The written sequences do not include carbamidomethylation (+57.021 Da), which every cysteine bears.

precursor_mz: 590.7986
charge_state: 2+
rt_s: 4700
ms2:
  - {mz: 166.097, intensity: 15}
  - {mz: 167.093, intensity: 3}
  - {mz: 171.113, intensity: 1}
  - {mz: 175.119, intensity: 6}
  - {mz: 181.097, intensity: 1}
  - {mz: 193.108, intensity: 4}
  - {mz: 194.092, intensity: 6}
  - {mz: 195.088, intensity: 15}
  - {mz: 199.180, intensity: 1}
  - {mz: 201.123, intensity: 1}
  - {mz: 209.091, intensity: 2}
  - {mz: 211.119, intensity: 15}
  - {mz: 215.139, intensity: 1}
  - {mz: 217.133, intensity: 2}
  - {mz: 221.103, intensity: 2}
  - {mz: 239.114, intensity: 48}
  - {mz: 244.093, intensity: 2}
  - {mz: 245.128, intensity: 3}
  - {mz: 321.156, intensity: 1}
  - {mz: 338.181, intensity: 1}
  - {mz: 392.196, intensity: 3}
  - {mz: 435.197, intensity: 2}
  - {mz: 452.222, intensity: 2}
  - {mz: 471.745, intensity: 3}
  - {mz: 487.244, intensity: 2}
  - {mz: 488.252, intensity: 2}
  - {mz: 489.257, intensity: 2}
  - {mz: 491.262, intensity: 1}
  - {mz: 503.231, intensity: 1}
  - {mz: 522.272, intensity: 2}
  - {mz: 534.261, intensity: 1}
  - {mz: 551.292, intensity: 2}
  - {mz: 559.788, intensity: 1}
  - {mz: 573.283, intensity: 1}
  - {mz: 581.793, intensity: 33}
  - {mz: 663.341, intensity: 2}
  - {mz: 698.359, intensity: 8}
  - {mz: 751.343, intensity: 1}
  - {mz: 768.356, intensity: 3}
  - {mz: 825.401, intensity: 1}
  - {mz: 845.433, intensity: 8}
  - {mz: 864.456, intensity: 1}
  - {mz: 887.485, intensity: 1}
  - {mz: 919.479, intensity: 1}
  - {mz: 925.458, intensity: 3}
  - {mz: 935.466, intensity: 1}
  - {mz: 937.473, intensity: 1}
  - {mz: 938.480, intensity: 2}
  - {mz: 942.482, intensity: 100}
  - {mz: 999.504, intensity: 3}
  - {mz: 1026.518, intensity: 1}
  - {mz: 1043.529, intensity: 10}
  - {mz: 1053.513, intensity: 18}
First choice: HTPFFVNYR [0.99]
Modified residues: none; Precursor error: +0.1 ppm; Explained intensity: 72%; Bond coverage: 8 of 8; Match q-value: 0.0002; Source protein: Elongation factor Tu (tufA, O66429); Protein positions: 330-338; Measured neutral mass: 1179.583 Da
Peaks accounted for:
y1 175.119
y2 338.181
y3 452.222
y4 551.292
y5 698.359
y6 845.433
y7 942.482
y7(2+) 471.745
y8 1043.529
y8(2+) 522.272
b2 239.114
y2-NH3 321.156
y3-NH3 435.197
y4-NH3 534.261
y7-NH3 925.458
b2-H2O 221.103
b7-H2O 825.401
a2 211.119
prec-H2O(2+) 581.793
internal PF-CO 217.133
internal PF 245.128
internal PFF 392.196
internal PFFV 491.262

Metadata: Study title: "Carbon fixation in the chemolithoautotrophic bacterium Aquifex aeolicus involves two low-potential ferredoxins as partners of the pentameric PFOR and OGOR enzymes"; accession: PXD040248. Species: Aquifex aeolicus. The peptides come from proteins digested with trypsin. The fragmentation method was HCD, and the measurements were made on Q Exactive.